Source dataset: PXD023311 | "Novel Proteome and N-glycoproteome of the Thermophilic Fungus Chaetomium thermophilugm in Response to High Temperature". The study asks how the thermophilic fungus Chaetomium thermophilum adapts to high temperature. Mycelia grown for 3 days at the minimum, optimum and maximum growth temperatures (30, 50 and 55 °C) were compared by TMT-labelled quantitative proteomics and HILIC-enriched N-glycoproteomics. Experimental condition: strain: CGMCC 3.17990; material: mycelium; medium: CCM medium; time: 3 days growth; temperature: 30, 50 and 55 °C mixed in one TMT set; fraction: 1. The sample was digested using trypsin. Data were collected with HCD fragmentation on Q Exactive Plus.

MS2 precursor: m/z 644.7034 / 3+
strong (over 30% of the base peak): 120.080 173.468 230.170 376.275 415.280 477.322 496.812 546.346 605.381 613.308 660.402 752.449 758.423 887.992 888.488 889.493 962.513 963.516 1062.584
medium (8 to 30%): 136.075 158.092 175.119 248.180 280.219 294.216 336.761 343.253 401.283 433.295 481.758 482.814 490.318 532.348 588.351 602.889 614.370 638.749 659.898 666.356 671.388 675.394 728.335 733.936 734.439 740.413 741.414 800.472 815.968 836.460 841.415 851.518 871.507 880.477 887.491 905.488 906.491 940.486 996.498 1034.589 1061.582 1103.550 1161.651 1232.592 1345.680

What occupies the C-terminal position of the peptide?
Arginine, symbol R.

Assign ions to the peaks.
ion	m/z
y1	175.119
y5	613.308
y6	728.335
y7	841.415
y8	940.486
y9	1103.550
y10	1232.592
y11	1345.680
b1^2	294.216
b3^2	415.280
b4^2	496.812
b5^2	546.346
b6^2	602.889
b7^2	660.402
b8^2	733.936
y1-17	158.092
imm F	120.080
imm Y	136.075
tag ion	230.170
b8^2 isotope	734.439

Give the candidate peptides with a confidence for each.
1. [+229.1629]-K[+229.1629]IEYVIDFYAGR (confidence 0.99)